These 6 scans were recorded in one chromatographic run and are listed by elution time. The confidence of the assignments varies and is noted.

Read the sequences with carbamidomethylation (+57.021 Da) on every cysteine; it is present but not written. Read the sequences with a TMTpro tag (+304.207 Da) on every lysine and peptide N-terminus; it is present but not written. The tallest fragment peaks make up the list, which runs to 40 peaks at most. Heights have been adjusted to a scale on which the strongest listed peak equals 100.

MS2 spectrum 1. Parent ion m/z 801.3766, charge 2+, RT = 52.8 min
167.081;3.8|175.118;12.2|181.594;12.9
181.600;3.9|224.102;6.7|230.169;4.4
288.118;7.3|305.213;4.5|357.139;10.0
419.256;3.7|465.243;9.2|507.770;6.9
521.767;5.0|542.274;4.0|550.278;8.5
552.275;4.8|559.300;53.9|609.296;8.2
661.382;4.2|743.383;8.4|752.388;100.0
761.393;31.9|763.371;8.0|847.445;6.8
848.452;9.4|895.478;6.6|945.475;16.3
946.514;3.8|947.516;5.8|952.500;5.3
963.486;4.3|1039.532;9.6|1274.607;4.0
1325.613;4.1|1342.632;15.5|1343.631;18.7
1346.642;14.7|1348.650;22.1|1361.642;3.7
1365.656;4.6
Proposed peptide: CSGPGLS[Phospho]PGMVR
Assignment confidence: confident
Theoretical neutral mass: 1600.7427 Da
Mass error: -2.6 ppm
Residues the ladder does not order: P4-G5, L6-S7, P8-V11
Marked peaks:
ion	m/z
precursor-H3PO4^2	752.388
y5	559.300
b7-H3PO4	945.475
y1	175.118
y11-H3PO4	1039.532
b1	465.243
b3	609.296
b5	763.371
y9-H3PO4	895.478
y10-H3PO4	952.500
b2	552.275
cleaved tag	305.213
y5-NH3	542.274

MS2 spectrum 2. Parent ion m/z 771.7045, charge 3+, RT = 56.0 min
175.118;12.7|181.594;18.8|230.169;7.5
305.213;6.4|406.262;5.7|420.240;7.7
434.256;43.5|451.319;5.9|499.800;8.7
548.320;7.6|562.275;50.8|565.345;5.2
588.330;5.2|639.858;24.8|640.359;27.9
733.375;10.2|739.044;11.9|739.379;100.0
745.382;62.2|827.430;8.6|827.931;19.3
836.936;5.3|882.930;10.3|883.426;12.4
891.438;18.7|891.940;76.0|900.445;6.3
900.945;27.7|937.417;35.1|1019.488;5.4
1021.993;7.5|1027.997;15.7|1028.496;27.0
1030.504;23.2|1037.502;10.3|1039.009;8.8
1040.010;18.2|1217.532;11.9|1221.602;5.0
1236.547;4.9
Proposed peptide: EPPTIRPNS[Phospho]PYDLCNR
Assignment confidence: fairly confident
Theoretical neutral mass: 2312.0945 Da
Mass error: -1.2 ppm
Residues the ladder does not order: P2-R6, N8-S9, P10-D12, L13-N15
Marked peaks:
ion	m/z
y4	562.275
b1	434.256
y7	937.417
b9-H3PO4^2 isotope	640.359
b9-H3PO4^2	639.858
y15-H3PO4^2	891.438
y1	175.118
precursor-H3PO4^3	739.044
y10-H3PO4	1217.532
b6^2	499.800
b12-H3PO4^2	827.430
b7^2	548.320
cleaved tag	305.213
a1	406.262
int. PPTIR	565.345

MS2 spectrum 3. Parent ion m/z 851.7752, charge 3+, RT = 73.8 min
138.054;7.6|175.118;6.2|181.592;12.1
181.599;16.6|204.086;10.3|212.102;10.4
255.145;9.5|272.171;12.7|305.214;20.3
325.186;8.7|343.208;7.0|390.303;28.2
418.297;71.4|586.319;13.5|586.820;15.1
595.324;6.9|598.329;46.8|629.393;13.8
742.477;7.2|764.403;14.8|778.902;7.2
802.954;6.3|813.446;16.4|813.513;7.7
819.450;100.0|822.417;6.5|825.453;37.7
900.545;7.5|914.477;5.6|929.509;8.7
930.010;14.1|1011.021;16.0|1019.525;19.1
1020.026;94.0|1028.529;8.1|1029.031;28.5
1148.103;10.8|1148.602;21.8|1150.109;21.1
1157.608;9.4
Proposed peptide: LPNLASPSAEGPPRPS[Phospho]PGTAPR
Assignment confidence: confident
Theoretical neutral mass: 2552.3073 Da
Mass error: -1.4 ppm
Residues the ladder does not order: P2-N3, P7-S16, P17-T19
Marked peaks:
ion	m/z
b1	418.297
y6	598.329
a1	390.303
cleaved tag	305.214
y21-H3PO4^2	1019.525
y12-H3PO4^2 isotope	586.820
y8-H3PO4	764.403
b16-H3PO4^2 isotope	930.010
b3	629.393
y12-H3PO4^2	586.319
y2	272.171
y2-NH3	255.145
b16-H3PO4^2	929.509
int. PNL	325.186
b5	813.513
b6	900.545
b4	742.477
y3	343.208
y1	175.118

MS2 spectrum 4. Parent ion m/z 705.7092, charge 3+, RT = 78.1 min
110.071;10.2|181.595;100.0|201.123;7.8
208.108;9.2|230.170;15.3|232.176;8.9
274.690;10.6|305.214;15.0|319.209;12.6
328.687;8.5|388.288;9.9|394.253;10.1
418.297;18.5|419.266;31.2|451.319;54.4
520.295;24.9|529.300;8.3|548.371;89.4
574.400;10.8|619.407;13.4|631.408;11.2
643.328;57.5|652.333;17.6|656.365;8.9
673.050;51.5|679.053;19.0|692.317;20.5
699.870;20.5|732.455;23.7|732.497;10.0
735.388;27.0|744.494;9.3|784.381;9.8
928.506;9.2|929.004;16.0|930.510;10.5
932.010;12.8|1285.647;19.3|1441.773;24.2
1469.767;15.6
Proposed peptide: LRPPS[Phospho]SDMDLAPK
Assignment confidence: fairly confident
Other possibilities: LRPPSS[Phospho]DMDLAPK (doubtful)
These differ only in where the modification sits.
Theoretical neutral mass: 2114.1092 Da
Mass error: -1.6 ppm
Residues the ladder does not order: P3-D9
Marked peaks for the first candidate:
ion	m/z
y2	548.371
b9-H3PO4^2	643.328
y1	451.319
precursor-H3PO4^3	673.050
b5-H3PO4^2	419.266
b11-H3PO4^2	735.388
b7-H3PO4^2	520.295
b10-H3PO4^2	699.870
b9^2	692.317
b9-H3PO4	1285.647
b1	418.297
b11-H3PO4	1469.767
cleaved tag	305.214
y3	619.407
b2	574.400
y2^2	274.690
y4	732.497
b11^2	784.381

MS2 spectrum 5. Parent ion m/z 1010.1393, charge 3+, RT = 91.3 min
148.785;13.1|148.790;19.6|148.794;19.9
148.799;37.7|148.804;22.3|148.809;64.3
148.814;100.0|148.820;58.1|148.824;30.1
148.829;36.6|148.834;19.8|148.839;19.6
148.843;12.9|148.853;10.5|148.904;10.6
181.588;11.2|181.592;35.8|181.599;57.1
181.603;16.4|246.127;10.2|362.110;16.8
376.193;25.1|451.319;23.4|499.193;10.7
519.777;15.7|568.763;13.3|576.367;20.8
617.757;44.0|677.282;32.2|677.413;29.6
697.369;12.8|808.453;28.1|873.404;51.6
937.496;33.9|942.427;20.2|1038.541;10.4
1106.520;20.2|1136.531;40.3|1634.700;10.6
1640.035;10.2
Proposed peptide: SLATMETQNICLQPPS[Phospho]PVGEDSNR
Assignment confidence: fairly confident
Theoretical neutral mass: 3027.4003 Da
Mass error: -1.4 ppm
Residues the ladder does not order: S1-A3, Q8-Q13, P14-S16, P17-V18, G19-D21, S22-R24
Marked peaks:
ion	m/z
y8	873.404
y11^2	617.757
y11-H3PO4	1136.531
b6	937.496
y6	677.282
b4	677.413
b5	808.453
y3	376.193
b3	576.367
y9-H3PO4	942.427
int. PPS[Phospho]	362.110
y11-H3PO4^2	568.763
b7	1038.541

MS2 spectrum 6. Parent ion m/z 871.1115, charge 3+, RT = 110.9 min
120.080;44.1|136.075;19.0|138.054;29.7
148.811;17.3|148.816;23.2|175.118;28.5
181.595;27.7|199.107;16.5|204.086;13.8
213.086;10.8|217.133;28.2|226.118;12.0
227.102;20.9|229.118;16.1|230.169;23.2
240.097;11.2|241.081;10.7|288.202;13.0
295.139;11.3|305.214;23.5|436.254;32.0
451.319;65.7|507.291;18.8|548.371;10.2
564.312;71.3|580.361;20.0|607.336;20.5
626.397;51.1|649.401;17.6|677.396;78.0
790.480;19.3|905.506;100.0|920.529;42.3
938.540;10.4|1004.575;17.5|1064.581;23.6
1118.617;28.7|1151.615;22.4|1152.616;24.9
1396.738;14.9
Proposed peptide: MAGILDVNPFSGSPQS[Phospho]PQLIR
Assignment confidence: leaning
Other possibilities: MAGILDVNPFSGS[Phospho]PQSPQLIR (doubtful)
These differ only in where the modification sits.
Marked peaks for the first candidate:
ion	m/z
b6	905.506
b4	677.396
b3	564.312
y5	626.397
immonium F	120.080
y8-H3PO4	920.529
b1	436.254
b8	1118.617
y1	175.118
y11-H3PO4 isotope	1152.616
y10-H3PO4	1064.581
cleaved tag	305.214
y11-H3PO4	1151.615
b5	790.480
b2	507.291
a4	649.401
b7	1004.575
int. LD	229.118
y2	288.202
int. PQ	226.118

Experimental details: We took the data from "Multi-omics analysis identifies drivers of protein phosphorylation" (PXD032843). Sample: Mus musculus. Experimental condition: strain: Collaborative Cross strains (mixed in multiplex); material: heart; treatment: fasted 6 hours; extract: Fe-NTA phosphopeptide enrichment; multiplexed samples: male and female mice of 58 Collaborative Cross strains plus pooled reference. The protein sample was treated with trypsin for digestion. Method used for fragmentation: HCD.